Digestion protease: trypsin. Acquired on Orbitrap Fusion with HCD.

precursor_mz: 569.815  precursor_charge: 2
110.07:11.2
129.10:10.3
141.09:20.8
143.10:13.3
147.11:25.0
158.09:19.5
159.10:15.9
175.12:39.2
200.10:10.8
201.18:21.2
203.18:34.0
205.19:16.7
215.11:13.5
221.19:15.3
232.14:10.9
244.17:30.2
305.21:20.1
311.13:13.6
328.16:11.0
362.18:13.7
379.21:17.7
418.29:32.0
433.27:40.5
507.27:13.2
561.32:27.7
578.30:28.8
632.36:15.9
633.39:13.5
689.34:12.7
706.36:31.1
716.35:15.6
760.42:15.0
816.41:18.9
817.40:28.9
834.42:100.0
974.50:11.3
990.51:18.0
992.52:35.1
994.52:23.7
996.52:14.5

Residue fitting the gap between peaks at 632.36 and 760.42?
They sit 128.06 apart, and that matches glutamine (Q) (residue mass 128.06).

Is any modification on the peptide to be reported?
Yes, report an iTRAQ 8-plex tag on the N-terminus.

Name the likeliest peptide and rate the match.
[iTRAQ8plex]-QQAQFGR 99%

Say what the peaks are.
y1 (175.12) | y2 (232.14) | y3 (379.21) | y4 (507.27) | y5 (578.30) | y6 (706.36) | b1 (433.27) | b3 (632.36) | b4 (760.42) | y1-NH3 (158.09) | y2-NH3 (215.11) | y3-NH3 (362.18) | y6-NH3 (689.34) | int QAQ (328.16)

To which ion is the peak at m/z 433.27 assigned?
The peak at m/z 433.27 comes from b1, that is, the first residue (Q), charge 1+.

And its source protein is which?
Serotransferrin (TF, P09571), residues 613 to 619 (shared; other genes: 23).